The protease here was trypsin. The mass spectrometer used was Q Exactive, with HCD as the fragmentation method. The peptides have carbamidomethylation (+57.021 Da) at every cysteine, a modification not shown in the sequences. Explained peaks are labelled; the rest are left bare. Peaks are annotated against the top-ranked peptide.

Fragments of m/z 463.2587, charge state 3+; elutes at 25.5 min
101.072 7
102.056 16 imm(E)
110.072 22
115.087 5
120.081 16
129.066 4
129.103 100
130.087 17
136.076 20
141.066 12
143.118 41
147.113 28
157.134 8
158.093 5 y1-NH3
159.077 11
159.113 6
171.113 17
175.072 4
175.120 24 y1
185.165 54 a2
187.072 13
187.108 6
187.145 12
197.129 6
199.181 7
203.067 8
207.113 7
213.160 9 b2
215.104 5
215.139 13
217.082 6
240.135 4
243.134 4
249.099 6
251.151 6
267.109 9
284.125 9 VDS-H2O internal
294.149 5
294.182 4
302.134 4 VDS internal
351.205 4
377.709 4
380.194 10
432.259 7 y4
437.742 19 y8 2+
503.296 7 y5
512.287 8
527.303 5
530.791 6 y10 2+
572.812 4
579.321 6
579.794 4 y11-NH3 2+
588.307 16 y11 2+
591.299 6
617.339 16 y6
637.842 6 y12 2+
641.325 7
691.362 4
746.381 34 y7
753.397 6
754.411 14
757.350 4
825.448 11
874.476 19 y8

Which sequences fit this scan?
LVDSVKENAGTVR, near certain, 99%